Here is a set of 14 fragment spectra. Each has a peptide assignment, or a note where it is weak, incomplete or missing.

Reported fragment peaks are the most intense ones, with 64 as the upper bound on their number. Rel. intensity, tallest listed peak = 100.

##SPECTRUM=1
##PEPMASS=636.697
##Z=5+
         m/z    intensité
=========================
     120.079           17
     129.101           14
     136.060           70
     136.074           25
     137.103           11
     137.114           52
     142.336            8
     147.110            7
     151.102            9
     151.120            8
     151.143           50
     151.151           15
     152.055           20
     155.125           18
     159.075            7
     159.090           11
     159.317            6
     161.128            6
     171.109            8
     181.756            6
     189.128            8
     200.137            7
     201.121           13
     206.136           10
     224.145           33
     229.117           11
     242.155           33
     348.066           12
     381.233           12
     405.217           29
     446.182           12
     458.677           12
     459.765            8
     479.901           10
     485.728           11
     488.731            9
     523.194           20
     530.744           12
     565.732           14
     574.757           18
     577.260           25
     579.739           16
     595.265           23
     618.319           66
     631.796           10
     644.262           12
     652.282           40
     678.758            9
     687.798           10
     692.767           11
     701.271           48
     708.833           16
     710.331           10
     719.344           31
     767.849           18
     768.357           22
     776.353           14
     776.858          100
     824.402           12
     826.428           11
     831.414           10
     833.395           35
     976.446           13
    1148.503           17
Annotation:
155.125 → y(1)+
242.155 → y(2)+
405.217 → y(3)+
577.260 → y(5)+
618.319 → y(10)++
719.344 → y(12)++
479.901 → y(12)+++
776.858 → y(13)++
833.395 → y(14)++
458.677 → b(7)++
523.194 → b(8)++
579.739 → b(9)++
644.262 → b(10)++
701.271 → b(11)++
137.114 → y(1)-H2O+
224.145 → y(2)-H2O+
710.331 → y(12)-H2O++
767.849 → y(13)-H2O++
768.357 → y(13)-NH3++
824.402 → y(14)-H2O++
206.136 → b(2)-H3PO4+
530.744 → b(9)-H3PO4++
595.265 → b(10)-H3PO4++
652.282 → b(11)-H3PO4++
692.767 → b(11)-NH3++
708.833 → b(12)-H3PO4++
171.109 → IG internal
201.121 → SL internal
229.117 → LD internal
136.074 → imm Y
Potential peptides:
1. S[+79.9663]K[+8.0142]SLC[+57.0215]HDEIENLLDSDHR[+10.0083]ELIGDYSK[+8.0142] - about even, 55%
2. SK[+8.0142]S[+79.9663]LC[+57.0215]HDEIENLLDSDHR[+10.0083]ELIGDYSK[+8.0142] - about even, 40%
These differ only in where the modification sits.

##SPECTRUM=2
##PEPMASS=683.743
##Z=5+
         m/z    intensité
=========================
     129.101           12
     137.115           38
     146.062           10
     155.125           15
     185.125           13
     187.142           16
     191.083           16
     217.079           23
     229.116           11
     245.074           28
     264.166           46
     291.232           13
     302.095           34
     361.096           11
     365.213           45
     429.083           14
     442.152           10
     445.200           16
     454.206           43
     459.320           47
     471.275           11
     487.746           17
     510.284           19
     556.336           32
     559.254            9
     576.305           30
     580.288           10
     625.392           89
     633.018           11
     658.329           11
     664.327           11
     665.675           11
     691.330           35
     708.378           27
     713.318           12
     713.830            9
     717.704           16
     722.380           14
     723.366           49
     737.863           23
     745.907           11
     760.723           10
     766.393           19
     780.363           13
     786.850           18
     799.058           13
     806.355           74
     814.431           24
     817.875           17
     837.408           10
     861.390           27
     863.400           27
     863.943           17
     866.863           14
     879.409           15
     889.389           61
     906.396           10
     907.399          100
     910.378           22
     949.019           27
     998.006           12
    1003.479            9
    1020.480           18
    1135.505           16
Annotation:
155.125 → y(1)+
291.232 → y(2)+
459.320 → y(4)+
723.366 → y(6)+
998.006 → y(18)++
665.675 → y(18)+++
717.704 → y(20)+++
760.723 → y(21)+++
799.058 → y(22)+++
264.166 → b(2)+
365.213 → b(3)+
576.305 → b(5)+
691.330 → b(6)+
806.355 → b(7)+
907.399 → b(8)+
454.206 → b(8)++
1020.480 → b(9)+
1135.505 → b(10)+
137.115 → y(1)-H2O+
625.392 → y(6)-H3PO4+
745.907 → y(14)-H3PO4++
814.431 → y(15)-H3PO4++
949.019 → y(18)-H3PO4++
889.389 → b(8)-H2O+
445.200 → b(8)-H2O++
559.254 → b(10)-H2O++
879.409 → a(8)+
185.125 → IA internal
217.079 → DT internal
229.116 → LD internal
245.074 → DE internal
302.095 → DEG internal
442.152 → PNDD internal
Potential peptides:
1. R[+10.0083]PTPNDDTLDEGVGLVHSNIATEHIPS[+79.9663]PAK[+8.0142]K[+8.0142] - almost certain, 99%
Chemical formula: C124[13C]18H231N34[15N]8O52P

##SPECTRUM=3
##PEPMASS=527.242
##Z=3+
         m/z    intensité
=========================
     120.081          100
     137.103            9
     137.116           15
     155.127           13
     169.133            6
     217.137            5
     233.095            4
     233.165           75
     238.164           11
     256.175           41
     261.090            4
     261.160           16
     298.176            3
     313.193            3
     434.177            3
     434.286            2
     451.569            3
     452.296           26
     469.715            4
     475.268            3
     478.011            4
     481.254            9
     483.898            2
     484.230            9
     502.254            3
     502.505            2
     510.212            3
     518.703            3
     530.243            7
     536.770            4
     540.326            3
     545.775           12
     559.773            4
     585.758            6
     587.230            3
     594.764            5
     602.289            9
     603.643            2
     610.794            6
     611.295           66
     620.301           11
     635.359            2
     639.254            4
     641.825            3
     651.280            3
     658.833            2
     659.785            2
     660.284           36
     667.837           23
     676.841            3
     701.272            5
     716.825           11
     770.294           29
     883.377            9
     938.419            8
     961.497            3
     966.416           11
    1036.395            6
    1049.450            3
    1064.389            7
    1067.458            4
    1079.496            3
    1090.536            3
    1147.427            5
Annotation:
155.127 → y(1)+
256.175 → y(2)+
452.296 → y(4)+
530.243 → y(8)++
594.764 → y(9)++
660.284 → y(10)++
716.825 → y(11)++
261.160 → b(2)+
137.116 → y(1)-H2O+
238.164 → y(2)-H2O+
434.286 → y(4)-H2O+
635.359 → y(6)-H3PO4+
961.497 → y(8)-H3PO4+
481.254 → y(8)-H3PO4++
1090.536 → y(9)-H3PO4+
545.775 → y(9)-H3PO4++
585.758 → y(9)-H2O++
611.295 → y(10)-H3PO4++
651.280 → y(10)-H2O++
667.837 → y(11)-H3PO4++
233.165 → a(2)+
233.095 → ME-CO internal
261.090 → ME internal
298.176 → PVT internal
587.230 → MEC[+57.0215]R[+10.0083] internal
120.081 → imm F
Potential peptides:
1. FLMEC[+57.0215]R[+10.0083]NS[+79.9663]PVTK[+8.0142] - almost certain, 99%
Chemical formula: C51[13C]12H105N12[15N]6O22PS2

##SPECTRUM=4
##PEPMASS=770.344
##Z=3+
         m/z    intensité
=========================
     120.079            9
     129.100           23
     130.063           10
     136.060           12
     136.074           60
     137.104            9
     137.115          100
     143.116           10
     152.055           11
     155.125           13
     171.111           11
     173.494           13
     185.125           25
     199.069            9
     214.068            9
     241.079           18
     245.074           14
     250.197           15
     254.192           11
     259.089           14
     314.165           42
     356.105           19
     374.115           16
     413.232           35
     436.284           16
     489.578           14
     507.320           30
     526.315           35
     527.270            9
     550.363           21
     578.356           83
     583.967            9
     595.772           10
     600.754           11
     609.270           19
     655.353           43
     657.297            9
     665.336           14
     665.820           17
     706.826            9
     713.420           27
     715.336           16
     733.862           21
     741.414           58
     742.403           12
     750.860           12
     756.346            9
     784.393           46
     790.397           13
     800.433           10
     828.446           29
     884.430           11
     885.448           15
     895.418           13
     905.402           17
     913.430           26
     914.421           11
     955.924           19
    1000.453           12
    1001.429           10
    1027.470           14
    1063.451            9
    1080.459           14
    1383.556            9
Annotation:
185.125 → y(1)+
314.165 → y(2)+
413.232 → y(3)+
526.315 → y(4)+
655.353 → y(5)+
784.393 → y(6)+
913.430 → y(7)+
1027.470 → y(8)+
436.284 → b(4)+
507.320 → b(5)+
578.356 → b(6)+
741.414 → b(7)+
828.446 → b(8)+
895.418 → y(7)-H2O+
1383.556 → y(12)-H3PO4+
550.363 → a(6)+
713.420 → a(7)+
143.116 → GL-CO internal
171.111 → GL internal
241.079 → EE-H2O internal
259.089 → EE internal
136.074 → imm Y
914.421 → y(7)+ 13C
Potential peptides:
1. R[+10.0083]GLVAAYSGDS[+79.9663]DNEEELVER[+10.0083] - highly likely, 95%
Chemical formula: C79[13C]12H146N19[15N]8O40P

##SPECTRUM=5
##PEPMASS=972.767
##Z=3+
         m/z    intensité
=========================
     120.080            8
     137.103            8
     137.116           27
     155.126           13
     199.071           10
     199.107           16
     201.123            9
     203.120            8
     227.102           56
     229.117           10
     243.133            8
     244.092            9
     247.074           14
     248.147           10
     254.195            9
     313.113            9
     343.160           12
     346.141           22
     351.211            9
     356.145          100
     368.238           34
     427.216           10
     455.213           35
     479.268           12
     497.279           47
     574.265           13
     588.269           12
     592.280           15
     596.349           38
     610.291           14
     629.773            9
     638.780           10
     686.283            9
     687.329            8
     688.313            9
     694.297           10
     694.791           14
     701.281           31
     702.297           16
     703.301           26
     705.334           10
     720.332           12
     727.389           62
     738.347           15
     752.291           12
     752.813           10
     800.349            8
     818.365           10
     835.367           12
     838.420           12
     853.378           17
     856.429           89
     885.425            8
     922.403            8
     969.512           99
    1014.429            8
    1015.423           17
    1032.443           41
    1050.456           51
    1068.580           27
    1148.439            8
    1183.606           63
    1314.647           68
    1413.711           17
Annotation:
155.126 → y(1)+
254.195 → y(2)+
368.238 → y(3)+
497.279 → y(4)+
596.349 → y(5)+
727.389 → y(6)+
856.429 → y(7)+
969.512 → y(8)+
1068.580 → y(9)+
1183.606 → y(10)+
1314.647 → y(11)+
1413.711 → y(12)+
610.291 → b(5)+
738.347 → b(6)+
853.378 → b(7)+
1148.439 → b(9)+
752.291 → b(12)++
137.116 → y(1)-H2O+
351.211 → y(3)-NH3+
479.268 → y(4)-H2O+
838.420 → y(7)-H2O+
199.071 → b(2)-H2O+
592.280 → b(5)-H2O+
720.332 → b(6)-H2O+
835.367 → b(7)-H2O+
922.403 → b(8)-H3PO4+
1050.456 → b(9)-H3PO4+
638.780 → b(11)-H3PO4++
703.301 → b(12)-H3PO4++
199.107 → PE-CO internal
201.123 → EV-CO internal
227.102 → PE internal
229.117 → EV internal
243.133 → LE internal
244.092 → QD internal
247.074 → MD internal
343.160 → VEN internal
346.141 → VMD internal
356.145 → PEE internal
455.213 → PEEV internal
701.281 → PEEVMD internal
Potential peptides:
1. ESEK[+8.0142]QQDS[+79.9663]QPEEVMDVLEMVENVK[+8.0142] - almost certain, 99%
Chemical formula: C104[13C]12H191N26[15N]4O50PS2

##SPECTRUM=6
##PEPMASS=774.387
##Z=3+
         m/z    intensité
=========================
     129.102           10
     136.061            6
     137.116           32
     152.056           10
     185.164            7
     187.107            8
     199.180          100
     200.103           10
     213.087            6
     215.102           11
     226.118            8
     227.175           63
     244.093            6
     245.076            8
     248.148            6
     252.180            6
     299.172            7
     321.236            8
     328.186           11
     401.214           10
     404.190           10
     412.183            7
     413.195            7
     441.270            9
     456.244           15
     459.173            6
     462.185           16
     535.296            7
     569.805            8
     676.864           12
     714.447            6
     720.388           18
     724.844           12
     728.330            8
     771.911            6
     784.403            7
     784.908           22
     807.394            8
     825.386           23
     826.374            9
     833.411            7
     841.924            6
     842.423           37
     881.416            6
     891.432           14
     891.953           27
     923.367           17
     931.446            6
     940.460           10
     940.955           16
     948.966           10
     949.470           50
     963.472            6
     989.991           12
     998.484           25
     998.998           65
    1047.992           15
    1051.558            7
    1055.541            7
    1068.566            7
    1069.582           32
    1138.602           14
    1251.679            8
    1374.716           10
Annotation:
321.236 → y(2)+
714.447 → y(5)+
1069.582 → y(8)+
535.296 → y(8)++
940.955 → y(15)++
1047.992 → y(17)++
227.175 → b(2)+
441.270 → b(4)+
784.403 → b(7)+
137.116 → y(1)-H2O+
1138.602 → y(9)-H3PO4+
569.805 → y(9)-H3PO4++
676.864 → y(11)-H3PO4++
720.388 → y(12)-H3PO4++
784.908 → y(13)-H3PO4++
825.386 → y(13)-NH3++
842.423 → y(14)-H3PO4++
891.953 → y(15)-H3PO4++
949.470 → y(16)-H3PO4++
998.998 → y(17)-H3PO4++
1055.541 → y(18)-H3PO4++
199.180 → a(2)+
187.107 → VD-CO internal
215.102 → VD internal
245.076 → DE internal
328.186 → LVD internal
459.173 → DVDE internal
Potential peptides:
1. LLVDVDESTLS[+79.9663]PEEQK[+8.0142]ER[+10.0083]K[+8.0142] - almost certain, 99%
Chemical formula: C76[13C]18H160N17[15N]8O39P

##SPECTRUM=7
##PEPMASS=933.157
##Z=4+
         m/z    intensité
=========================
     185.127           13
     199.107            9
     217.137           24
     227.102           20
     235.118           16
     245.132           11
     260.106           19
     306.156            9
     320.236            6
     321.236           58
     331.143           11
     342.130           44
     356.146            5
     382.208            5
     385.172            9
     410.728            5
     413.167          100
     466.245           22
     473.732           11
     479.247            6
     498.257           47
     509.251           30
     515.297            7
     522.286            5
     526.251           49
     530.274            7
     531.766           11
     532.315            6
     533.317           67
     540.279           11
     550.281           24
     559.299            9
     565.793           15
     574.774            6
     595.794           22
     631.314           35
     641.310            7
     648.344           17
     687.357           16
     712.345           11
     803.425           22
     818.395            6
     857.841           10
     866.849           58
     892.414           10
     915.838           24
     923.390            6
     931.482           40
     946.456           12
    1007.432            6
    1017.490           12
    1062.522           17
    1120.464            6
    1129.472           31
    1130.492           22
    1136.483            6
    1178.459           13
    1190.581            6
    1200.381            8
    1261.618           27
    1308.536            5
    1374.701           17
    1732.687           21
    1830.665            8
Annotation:
185.127 → y(1)+
321.236 → y(2)+
533.317 → y(4)+
648.344 → y(5)+
892.414 → y(7)+
1007.432 → y(8)+
1136.483 → y(9)+
1308.536 → y(11)+
1830.665 → y(15)+
915.838 → y(15)++
1178.459 → y(20)++
245.132 → b(2)+
479.247 → b(4)+
550.281 → b(5)+
803.425 → b(8)+
931.482 → b(9)+
466.245 → b(9)++
1062.522 → b(10)+
531.766 → b(10)++
1190.581 → b(11)+
595.794 → b(11)++
1261.618 → b(12)+
631.314 → b(12)++
1374.701 → b(13)+
1732.687 → y(15)-H3PO4+
866.849 → y(15)-H3PO4++
923.390 → y(16)-H3PO4++
1129.472 → y(20)-H3PO4++
217.137 → a(2)+
522.286 → a(5)+
199.107 → PE-CO internal
227.102 → PE internal
235.118 → PH internal
260.106 → QM internal
306.156 → PHA internal
331.143 → MQA internal
342.130 → PED internal
356.146 → PEE internal
382.208 → PGVQ internal
413.167 → PEDA internal
526.251 → PEDAI internal
559.299 → PHAPGV internal
641.310 → PGVQMQ internal
Potential peptides:
1. MLPHAPGVQMQAIPEDAIPEES[+79.9663]GDEDEDDPDK[+8.0142]R[+10.0083] - almost certain, 99%
Chemical formula: C139[13C]12H236N35[15N]6O62PS2

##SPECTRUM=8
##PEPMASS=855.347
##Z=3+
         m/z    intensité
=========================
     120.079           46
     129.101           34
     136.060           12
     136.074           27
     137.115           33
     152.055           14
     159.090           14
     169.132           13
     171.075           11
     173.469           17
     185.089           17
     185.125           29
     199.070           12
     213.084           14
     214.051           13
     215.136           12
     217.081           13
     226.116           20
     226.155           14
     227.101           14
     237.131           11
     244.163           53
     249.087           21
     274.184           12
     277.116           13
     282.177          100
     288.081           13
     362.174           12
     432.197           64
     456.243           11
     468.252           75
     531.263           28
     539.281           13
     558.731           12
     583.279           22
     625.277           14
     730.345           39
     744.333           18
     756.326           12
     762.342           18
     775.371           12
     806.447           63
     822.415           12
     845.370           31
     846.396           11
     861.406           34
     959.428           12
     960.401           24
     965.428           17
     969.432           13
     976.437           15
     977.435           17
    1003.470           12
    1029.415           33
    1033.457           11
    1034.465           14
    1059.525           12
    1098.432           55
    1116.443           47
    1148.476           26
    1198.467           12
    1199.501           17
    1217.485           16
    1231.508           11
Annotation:
185.125 → y(1)+
282.177 → y(2)+
468.252 → y(3)+
583.279 → y(4)+
730.345 → y(5)+
845.370 → y(6)+
960.401 → y(7)+
432.197 → b(3)+
531.263 → b(4)+
762.342 → b(7)+
861.406 → b(8)+
976.437 → b(9)+
1033.457 → b(10)+
1148.476 → b(11)+
625.277 → b(12)++
226.116 → y(3)-NH3++
1029.415 → y(8)-H3PO4+
1116.443 → y(9)-H3PO4+
558.731 → y(9)-H3PO4++
1217.485 → y(10)-H3PO4+
744.333 → b(7)-H2O+
1231.508 → b(12)-H2O+
199.070 → DT-H2O internal
217.081 → DT internal
237.131 → HV internal
288.081 → DGD internal
120.079 → imm F
159.090 → imm W
977.435 → b(9)+ 13C
1034.465 → b(10)+ 13C
Potential peptides:
1. FFHVSSGVDGDTTSS[+79.9663]DDFDWPR[+10.0083] - highly likely, 95%
Chemical formula: C103[13C]6H149N24[15N]4O42P

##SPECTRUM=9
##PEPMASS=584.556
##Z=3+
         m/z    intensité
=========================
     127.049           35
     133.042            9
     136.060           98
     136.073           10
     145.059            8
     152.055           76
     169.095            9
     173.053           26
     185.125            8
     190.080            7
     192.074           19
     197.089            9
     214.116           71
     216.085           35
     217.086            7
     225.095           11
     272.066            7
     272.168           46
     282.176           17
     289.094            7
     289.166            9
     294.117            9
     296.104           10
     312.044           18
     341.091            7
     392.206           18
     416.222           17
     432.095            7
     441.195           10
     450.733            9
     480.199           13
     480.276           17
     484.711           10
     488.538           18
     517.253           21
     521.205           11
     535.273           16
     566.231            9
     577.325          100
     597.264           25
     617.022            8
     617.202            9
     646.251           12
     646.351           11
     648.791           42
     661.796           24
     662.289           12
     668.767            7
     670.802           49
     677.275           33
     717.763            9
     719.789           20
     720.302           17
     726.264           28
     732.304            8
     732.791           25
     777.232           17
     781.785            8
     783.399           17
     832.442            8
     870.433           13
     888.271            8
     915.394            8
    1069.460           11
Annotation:
185.125 → y(1)+
282.176 → y(2)+
480.276 → y(4)+
577.325 → y(5)+
289.166 → y(5)++
441.195 → y(7)++
484.711 → y(8)++
566.231 → y(9)++
646.251 → y(10)++
726.264 → y(11)++
173.053 → b(2)+
646.351 → y(6)-H3PO4+
783.399 → y(7)-H3PO4+
392.206 → y(7)-H3PO4++
870.433 → y(8)-H3PO4+
517.253 → y(9)-H3PO4++
597.264 → y(10)-H3PO4++
677.275 → y(11)-H3PO4++
717.763 → y(11)-NH3++
781.785 → y(12)-NH3++
145.059 → a(2)+
133.042 → imm C(cam)
136.073 → imm Y
Potential peptides:
1. GDQC[+57.0215]C[+57.0215]YSHS[+79.9663]PPTPR[+10.0083] - almost certain, 99%
Chemical formula: C61[13C]6H101N18[15N]4O27PS2

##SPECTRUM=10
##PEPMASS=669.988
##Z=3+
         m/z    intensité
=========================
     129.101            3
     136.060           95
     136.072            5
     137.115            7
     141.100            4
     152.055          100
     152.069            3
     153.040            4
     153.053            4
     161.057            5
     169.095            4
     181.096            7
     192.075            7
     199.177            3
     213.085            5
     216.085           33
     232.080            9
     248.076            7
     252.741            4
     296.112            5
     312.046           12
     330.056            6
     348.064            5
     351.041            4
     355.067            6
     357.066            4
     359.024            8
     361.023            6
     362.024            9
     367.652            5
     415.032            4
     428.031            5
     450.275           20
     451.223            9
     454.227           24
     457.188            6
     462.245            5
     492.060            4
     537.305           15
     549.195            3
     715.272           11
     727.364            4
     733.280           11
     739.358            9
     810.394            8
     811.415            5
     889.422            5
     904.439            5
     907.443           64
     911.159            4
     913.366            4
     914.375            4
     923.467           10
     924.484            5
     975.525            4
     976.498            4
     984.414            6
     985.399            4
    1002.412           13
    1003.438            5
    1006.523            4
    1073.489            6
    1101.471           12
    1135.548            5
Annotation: none
Potential peptides: unassigned

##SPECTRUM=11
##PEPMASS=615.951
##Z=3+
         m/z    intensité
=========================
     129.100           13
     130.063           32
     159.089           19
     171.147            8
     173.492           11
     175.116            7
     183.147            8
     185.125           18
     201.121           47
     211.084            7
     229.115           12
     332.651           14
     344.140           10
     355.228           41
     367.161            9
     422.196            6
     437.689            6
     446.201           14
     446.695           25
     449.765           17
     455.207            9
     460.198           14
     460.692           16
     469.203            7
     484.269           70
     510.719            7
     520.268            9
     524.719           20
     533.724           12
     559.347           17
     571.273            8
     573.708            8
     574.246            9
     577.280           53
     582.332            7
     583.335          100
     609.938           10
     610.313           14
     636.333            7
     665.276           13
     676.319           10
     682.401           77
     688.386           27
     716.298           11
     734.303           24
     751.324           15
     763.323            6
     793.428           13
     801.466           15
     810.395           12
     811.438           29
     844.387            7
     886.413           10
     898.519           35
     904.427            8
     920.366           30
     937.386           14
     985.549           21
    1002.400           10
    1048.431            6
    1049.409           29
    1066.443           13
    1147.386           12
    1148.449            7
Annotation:
185.125 → y(1)+
355.228 → y(3)+
484.269 → y(4)+
583.335 → y(5)+
682.401 → y(6)+
811.438 → y(7)+
793.428 → y(7)-H2O+
574.246 → y(9)-NH3++
810.395 → y(14)-H3PO4++
422.196 → b(4)-NH3+
665.276 → b(6)-NH3+
332.651 → b(6)-H2O++
751.324 → b(7)-H3PO4+
469.203 → b(8)-H3PO4++
1066.443 → b(9)-H3PO4+
1147.386 → b(9)-NH3+
533.724 → b(9)-H3PO4++
573.708 → b(9)-H2O++
609.938 → parent-H2O+++
201.121 → EV-CO internal
229.115 → EV internal
159.089 → imm W
Potential peptides:
1. QGSR[+10.0083]QDS[+79.9663]WEVVEGLR[+10.0083] - highly likely, 85%
2. QGS[+79.9663]R[+10.0083]QDSWEVVEGLR[+10.0083] - less likely, 10%
These differ only in where the modification sits.
Chemical formula: C61[13C]12H117N16[15N]8O29P

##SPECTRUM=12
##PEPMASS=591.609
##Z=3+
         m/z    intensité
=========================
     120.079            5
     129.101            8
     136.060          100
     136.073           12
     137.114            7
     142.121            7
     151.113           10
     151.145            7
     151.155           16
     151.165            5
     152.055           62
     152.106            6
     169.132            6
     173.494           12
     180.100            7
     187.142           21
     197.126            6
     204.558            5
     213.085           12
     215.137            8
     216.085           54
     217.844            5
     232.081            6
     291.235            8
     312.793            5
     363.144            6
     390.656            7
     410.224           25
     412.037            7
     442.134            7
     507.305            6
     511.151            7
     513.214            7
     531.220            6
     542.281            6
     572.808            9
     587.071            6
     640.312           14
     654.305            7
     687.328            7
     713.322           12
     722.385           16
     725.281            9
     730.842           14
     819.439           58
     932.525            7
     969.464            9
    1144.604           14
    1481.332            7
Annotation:
291.235 → y(2)+
507.305 → y(4)+
722.385 → y(6)+
819.439 → y(7)+
410.224 → y(7)++
932.525 → y(8)+
1144.604 → y(10)+
572.808 → y(10)++
215.137 → b(2)+
137.114 → y(1)-H2O+
687.328 → y(12)-H3PO4++
730.842 → y(13)-H3PO4++
197.126 → b(2)-H2O+
531.220 → b(5)-H3PO4+
187.142 → a(2)+
Potential peptides:
1. LTSS[+79.9663]C[+57.0215]PDLPSQTDK[+8.0142]K[+8.0142] - highly likely, 85%
2. LTS[+79.9663]SC[+57.0215]PDLPSQTDK[+8.0142]K[+8.0142] - less likely, 15%
These differ only in where the modification sits.
Chemical formula: C57[13C]12H118N15[15N]4O30PS

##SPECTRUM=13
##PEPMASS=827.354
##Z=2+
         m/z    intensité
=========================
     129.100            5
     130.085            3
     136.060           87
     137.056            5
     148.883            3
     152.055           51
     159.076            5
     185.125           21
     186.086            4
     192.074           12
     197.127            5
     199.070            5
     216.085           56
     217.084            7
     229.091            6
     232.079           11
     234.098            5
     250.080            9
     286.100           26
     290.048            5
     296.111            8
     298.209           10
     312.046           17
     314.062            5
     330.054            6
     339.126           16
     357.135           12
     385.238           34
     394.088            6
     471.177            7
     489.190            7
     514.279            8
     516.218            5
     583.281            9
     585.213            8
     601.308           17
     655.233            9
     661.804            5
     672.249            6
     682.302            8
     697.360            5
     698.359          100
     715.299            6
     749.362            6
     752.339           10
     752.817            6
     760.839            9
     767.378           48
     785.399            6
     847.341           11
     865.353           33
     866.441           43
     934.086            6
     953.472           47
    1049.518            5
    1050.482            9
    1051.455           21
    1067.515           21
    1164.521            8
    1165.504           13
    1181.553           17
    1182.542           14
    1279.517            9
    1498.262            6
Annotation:
185.125 → y(1)+
298.209 → y(2)+
385.238 → y(3)+
514.279 → y(4)+
601.308 → y(5)+
698.359 → y(6)+
865.353 → y(7)+
1051.455 → y(9)+
1165.504 → y(10)+
1279.517 → y(11)+
217.084 → b(2)+
489.190 → b(5)+
583.281 → y(5)-H2O+
767.378 → y(7)-H3PO4+
847.341 → y(7)-H2O+
866.441 → y(8)-H3PO4+
953.472 → y(9)-H3PO4+
1067.515 → y(10)-H3PO4+
1181.553 → y(11)-H3PO4+
199.070 → b(2)-H2O+
286.100 → b(3)-H2O+
357.135 → b(4)-H2O+
471.177 → b(5)-H2O+
585.213 → b(6)-H2O+
672.249 → b(7)-H2O+
159.076 → SA internal
186.086 → AN internal
229.091 → NN internal
1182.542 → y(11)-H3PO4+ 13C
Potential peptides:
1. ESSANNSVS[+79.9663]PSESLR[+10.0083] - almost certain, 99%
Chemical formula: C55[13C]6H103N16[15N]4O31P

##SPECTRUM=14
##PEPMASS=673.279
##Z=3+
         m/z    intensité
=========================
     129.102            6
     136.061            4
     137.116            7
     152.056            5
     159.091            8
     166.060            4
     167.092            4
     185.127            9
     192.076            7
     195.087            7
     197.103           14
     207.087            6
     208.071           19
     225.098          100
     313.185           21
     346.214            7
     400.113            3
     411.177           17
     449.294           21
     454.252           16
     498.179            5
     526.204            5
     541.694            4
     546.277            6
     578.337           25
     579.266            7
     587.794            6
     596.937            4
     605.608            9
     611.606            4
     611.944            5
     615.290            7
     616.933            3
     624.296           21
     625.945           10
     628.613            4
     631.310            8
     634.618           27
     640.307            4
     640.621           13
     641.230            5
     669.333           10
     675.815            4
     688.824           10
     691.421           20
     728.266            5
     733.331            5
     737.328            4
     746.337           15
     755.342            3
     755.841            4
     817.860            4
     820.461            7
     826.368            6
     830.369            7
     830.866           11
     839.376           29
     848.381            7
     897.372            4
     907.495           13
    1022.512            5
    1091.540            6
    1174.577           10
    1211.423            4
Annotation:
185.127 → y(1)+
313.185 → y(3)+
449.294 → y(4)+
578.337 → y(5)+
691.421 → y(6)+
346.214 → y(6)++
820.461 → y(7)+
907.495 → y(8)+
454.252 → y(8)++
897.372 → y(15)++
225.098 → b(2)+
411.177 → b(3)+
526.204 → b(4)+
641.230 → b(5)+
728.266 → b(6)+
1091.540 → y(10)-H3PO4+
546.277 → y(10)-H3PO4++
755.342 → y(14)-H3PO4++
848.381 → y(15)-H3PO4++
207.087 → b(2)-H2O+
197.103 → a(2)+
640.621 → parent-H3PO4+++
159.091 → imm W
755.841 → y(14)-H3PO4++ 13C
Potential peptides:
1. SHWDDSTS[+79.9663]DSELEK[+8.0142]GAR[+10.0083] - highly likely, 95%
Chemical formula: C66[13C]12H119N18[15N]6O36P

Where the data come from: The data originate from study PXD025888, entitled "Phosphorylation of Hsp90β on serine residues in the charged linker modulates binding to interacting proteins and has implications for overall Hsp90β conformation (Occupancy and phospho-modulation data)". The origin of the sample is Homo sapiens. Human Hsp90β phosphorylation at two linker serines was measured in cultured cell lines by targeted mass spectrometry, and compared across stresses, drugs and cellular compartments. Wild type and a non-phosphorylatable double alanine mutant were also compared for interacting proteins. What were the spectra measured on? Orbitrap Fusion.